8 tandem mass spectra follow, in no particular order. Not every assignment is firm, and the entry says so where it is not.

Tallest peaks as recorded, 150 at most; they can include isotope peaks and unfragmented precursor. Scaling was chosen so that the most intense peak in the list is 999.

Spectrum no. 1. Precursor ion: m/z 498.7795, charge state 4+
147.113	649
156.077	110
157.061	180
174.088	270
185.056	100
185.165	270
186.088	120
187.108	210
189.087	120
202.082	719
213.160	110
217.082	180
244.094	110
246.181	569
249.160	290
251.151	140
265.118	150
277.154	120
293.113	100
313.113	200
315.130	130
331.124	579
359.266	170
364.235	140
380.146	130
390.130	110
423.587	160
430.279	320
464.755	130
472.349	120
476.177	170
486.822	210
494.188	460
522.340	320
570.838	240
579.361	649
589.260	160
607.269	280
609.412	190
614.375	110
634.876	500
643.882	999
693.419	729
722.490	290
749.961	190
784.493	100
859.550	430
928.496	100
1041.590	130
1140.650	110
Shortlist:
#1 NSEYLVENALHLHLIVK - 0.99
Interpreted peaks: 147.113: y1; 174.088: a2; 185.056: b2-NH3; 185.165: int(LV-CO); 186.088: int(NA); 189.087: int(SE-CO); 202.082: b2; 213.160: int(LV); 217.082: int(SE); 244.094: int(EN); 246.181: y2; 249.160: int(YL-CO); 251.151: int(LH); 265.118: int(EY-CO); 277.154: int(YL); 293.113: int(EY); 313.113: b3-H2O; 315.130: int(ENA); 331.124: b3; 359.266: y3; 364.235: int(LHL); 380.146: int(SEY); 430.279: y7²⁺; 472.349: y4; 476.177: b4-H2O; 486.822: y8²⁺; 494.188: b4; 522.340: y9²⁺; 579.361: y10²⁺; 589.260: b5-H2O; 607.269: b5; 609.412: y5; 634.876: y11-H2O²⁺; 643.882: y11²⁺; 693.419: y12²⁺; 722.490: y6; 749.961: y13²⁺; 859.550: y7

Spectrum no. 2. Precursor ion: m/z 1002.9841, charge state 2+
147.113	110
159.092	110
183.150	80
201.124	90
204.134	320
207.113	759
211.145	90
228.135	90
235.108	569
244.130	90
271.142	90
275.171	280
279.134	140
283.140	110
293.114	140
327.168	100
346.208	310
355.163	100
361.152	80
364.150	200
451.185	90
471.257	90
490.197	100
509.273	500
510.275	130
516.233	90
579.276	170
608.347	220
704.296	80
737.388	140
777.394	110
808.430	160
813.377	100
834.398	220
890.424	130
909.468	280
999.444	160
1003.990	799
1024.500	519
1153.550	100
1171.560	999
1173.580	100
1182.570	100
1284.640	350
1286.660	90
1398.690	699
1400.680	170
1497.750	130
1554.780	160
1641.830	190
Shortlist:
#1 AYESGVNLFDTAEVYAAGK - 0.99
Interpreted peaks: 147.113: y1; 204.134: y2; 207.113: a2; 228.135: int(NL); 235.108: b2; 244.130: int(SGV); 271.142: int(GVN); 275.171: y3; 293.114: int(YE); 346.208: y4; 364.150: b3; 451.185: b4; 490.197: b5-H2O; 509.273: y5; 510.275: y5+i; 608.347: y6; 704.296: b7-NH3; 737.388: y7; 808.430: y8; 834.398: b8; 909.468: y9; 1024.500: y10; 1153.550: y11-H2O; 1171.560: y11; 1284.640: y12; 1398.690: y13; 1497.750: y14; 1554.780: y15; 1641.830: y16

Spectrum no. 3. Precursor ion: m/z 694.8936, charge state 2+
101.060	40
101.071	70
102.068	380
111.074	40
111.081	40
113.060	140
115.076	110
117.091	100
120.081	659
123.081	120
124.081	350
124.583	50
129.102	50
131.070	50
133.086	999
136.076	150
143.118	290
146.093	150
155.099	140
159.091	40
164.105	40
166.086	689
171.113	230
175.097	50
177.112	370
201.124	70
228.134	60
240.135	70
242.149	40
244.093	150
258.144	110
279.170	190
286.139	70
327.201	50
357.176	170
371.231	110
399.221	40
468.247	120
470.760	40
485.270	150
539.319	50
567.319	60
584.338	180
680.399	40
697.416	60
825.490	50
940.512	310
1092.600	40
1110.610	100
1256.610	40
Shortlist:
#1 VSALNVLQDLGLF - 0.99
Interpreted peaks: 101.071: imm. Q; 120.081: imm. F; 166.086: y1; 240.135: b3-H2O; 258.144: b3; 279.170: y2; 286.139: int(DLG); 327.201: int(LNV); 357.176: int(LQD); 371.231: b4; 399.221: int(DLGL); 468.247: b5-NH3; 485.270: b5; 567.319: b6-NH3; 584.338: b6; 680.399: b7-NH3; 697.416: b7; 825.490: b8; 940.512: b9; 1092.600: b11-H2O; 1110.610: b11

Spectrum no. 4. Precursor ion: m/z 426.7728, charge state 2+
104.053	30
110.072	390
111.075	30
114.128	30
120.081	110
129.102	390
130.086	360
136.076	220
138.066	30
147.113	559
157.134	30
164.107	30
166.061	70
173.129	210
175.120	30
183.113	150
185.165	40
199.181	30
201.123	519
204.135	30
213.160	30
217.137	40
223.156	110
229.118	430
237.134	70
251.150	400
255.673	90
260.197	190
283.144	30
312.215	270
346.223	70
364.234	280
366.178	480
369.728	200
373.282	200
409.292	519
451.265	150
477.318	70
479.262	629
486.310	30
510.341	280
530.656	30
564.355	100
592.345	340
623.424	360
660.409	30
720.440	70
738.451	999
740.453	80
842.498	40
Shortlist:
#1 HILDLIK with an M+1 precursor - 0.45
#2 IVHEILK with an M+1 precursor - 0.15
Interpreted peaks (best match): 110.072: imm. H; 111.075: imm. H+i; 129.102: y1-H2O; 130.086: y1-NH3; 147.113: y1; 223.156: a2; 251.150: b2; 260.197: y2; 346.223: b3-H2O; 364.234: b3; 373.282: y3; 451.265: a4; 479.262: b4; 564.355: a5; 592.345: b5

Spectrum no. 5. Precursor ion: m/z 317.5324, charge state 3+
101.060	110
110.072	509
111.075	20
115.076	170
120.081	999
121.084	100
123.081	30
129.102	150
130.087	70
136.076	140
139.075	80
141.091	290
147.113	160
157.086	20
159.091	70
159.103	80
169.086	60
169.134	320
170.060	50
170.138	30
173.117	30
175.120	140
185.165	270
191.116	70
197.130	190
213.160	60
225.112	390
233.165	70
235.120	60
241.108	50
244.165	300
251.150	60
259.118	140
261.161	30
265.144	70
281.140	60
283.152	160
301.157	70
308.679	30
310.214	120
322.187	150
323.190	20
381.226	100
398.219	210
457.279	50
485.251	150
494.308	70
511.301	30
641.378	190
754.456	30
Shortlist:
#1 PVIFLHPK - 0.99
Interpreted peaks: 110.072: imm. H; 111.075: imm. H+i; 120.081: imm. F; 121.084: imm. F+i; 129.102: y1-H2O; 130.087: y1-NH3; 147.113: y1; 169.134: a2; 170.138: a2+i; 185.165: int(VI-CO); 191.116: y3²⁺; 197.130: b2; 213.160: int(VI); 233.165: int(IF-CO); 235.120: int(HP); 244.165: y2; 251.150: int(LH); 261.161: int(IF); 310.214: b3; 381.226: y3; 398.219: int(FLH); 457.279: b4; 494.308: y4; 511.301: int(IFLH); 641.378: y5; 754.456: y6

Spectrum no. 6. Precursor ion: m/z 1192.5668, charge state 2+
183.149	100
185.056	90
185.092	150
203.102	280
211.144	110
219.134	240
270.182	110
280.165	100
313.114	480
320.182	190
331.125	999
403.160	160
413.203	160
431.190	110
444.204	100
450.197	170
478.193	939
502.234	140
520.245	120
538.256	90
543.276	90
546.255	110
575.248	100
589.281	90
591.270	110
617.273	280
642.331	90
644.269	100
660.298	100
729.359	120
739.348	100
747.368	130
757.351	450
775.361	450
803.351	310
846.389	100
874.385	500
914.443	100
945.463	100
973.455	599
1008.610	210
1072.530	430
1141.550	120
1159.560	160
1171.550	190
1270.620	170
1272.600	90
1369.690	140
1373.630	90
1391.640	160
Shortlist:
#1 DSQFPSIPDAFWWAVVSMTTV - 0.90
Interpreted peaks: 183.149: int(IP-CO); 185.056: b2-H2O; 185.092: int(PS); 203.102: int(TT); 211.144: int(IP); 219.134: y2; 270.182: int(AVV); 313.114: b3-H2O; 320.182: y3; 331.125: b3; 413.203: int(SIPD); 431.190: int(PDAF); 444.204: int(WWA); 450.197: a4; 478.193: b4; 520.245: y5-H2O; 538.256: y5; 543.276: int(WWAV); 575.248: b5; 591.270: int(AFWW); 617.273: int(PDAFW); 644.269: b6-H2O; 747.368: a7; 757.351: b7-H2O; 775.361: b7; 803.351: int(PDAFWW); 1373.630: b12-H2O; 1391.640: b12

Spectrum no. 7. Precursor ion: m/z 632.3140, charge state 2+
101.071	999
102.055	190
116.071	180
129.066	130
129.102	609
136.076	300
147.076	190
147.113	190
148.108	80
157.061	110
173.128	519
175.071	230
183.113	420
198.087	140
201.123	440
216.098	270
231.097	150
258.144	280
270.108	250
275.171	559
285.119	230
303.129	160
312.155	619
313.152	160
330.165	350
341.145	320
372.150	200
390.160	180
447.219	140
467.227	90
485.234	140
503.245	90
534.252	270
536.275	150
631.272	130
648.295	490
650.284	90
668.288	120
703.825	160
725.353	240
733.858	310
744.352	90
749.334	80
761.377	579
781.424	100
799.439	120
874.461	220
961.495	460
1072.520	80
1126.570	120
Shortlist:
#1 SSQSLLNSGN(deam)QK - 0.95
Interpreted peaks: 101.071: imm. Q; 129.102: y1-H2O; 147.076: a2; 147.113: y1; 157.061: b2-H2O; 175.071: b2; 258.144: y2-NH3; 275.171: y2; 285.119: b3-H2O; 303.129: b3; 372.150: b4-H2O; 390.160: b4; 447.219: y4; 485.234: b5-H2O; 503.245: b5; 534.252: y5; 536.275: y10-H2O²⁺; 648.295: y6; 744.352: y7-NH3; 761.377: y7; 874.461: y8; 961.495: y9; 1072.520: y10-NH3

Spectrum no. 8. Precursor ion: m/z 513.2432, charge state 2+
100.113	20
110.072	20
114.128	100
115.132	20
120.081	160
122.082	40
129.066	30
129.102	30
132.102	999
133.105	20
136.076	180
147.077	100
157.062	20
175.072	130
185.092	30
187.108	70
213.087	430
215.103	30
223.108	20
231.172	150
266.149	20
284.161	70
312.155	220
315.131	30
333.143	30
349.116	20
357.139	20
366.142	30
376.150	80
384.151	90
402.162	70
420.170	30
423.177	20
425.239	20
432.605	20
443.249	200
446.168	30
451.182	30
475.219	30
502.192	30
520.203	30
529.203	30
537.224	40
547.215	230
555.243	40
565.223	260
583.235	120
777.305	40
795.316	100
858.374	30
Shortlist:
#1 SSGTSYPDVL - 0.99
Interpreted peaks: 132.102: y1; 133.105: y1+i; 136.076: imm. Y; 147.077: a2; 157.062: b2-H2O; 175.072: b2; 185.092: int(PD-CO); 187.108: int(DV-CO); 213.087: int(PD); 215.103: int(DV); 231.172: y2; 312.155: int(PDV); 315.131: b4-H2O; 333.143: b4; 376.150: int(YPD); 402.162: b5-H2O; 420.170: b5; 425.239: y4-H2O; 443.249: y4; 475.219: int(YPDV); 555.243: a6; 565.223: b6-H2O; 583.235: b6; 777.305: b8-H2O; 795.316: b8

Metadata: Sample: Mus musculus. Proteins were proteolysed with trypsin. Data acquired on Q Exactive.